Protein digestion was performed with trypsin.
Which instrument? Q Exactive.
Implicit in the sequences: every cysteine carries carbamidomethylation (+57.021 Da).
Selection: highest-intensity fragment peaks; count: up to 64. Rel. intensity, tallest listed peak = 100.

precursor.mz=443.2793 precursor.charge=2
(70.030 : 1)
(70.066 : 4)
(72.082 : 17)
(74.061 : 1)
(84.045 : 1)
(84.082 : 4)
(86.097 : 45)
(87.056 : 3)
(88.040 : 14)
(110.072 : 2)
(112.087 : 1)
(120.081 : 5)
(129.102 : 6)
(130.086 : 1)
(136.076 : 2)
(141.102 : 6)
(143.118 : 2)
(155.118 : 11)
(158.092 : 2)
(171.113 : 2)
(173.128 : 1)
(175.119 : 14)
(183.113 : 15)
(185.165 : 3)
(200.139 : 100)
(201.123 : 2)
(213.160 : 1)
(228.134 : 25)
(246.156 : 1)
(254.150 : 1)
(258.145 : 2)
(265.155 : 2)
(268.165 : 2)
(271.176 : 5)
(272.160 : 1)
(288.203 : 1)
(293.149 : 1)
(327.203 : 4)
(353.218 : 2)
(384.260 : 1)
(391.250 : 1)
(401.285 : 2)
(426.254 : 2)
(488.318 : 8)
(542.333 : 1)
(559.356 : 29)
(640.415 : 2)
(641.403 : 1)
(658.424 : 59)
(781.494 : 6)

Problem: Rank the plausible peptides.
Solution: NIVASLLR
Chance of being right: 99%

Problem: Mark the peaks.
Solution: 175.119: y1; 288.203: y2; 401.285: y3; 488.318: y4; 559.356: y5; 658.424: y6; 228.134: b2; 327.203: b3; 158.092: y1-NH3; 271.176: y2-NH3; 384.260: y3-NH3; 542.333: y5-NH3; 640.415: y6-H2O; 641.403: y6-NH3; 87.056: a1; 200.139: a2; 143.118: VA-CO internal; 171.113: VA internal; 173.128: SL-CO internal; 183.113: SL-H2O internal; 185.165: IV-CO internal; 201.123: SL internal; 213.160: IV internal; 254.150: ASL-H2O internal; 258.145: VAS internal; 272.160: ASL internal; 72.082: imm V; 86.097: imm L/I; 112.087: imm R-NH3

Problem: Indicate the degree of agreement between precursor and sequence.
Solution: A theoretical m/z of 443.2795 puts the error at -0.3 ppm.

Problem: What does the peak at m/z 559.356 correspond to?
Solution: m/z 559.356 is y5: the last 5 residues (ASLLR), charge 1+.

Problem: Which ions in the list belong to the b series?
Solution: b2 and b3.

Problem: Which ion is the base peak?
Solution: At m/z 200.139 the ion is a2, which denotes the first 2 residues (NI), charge 1+, minus CO.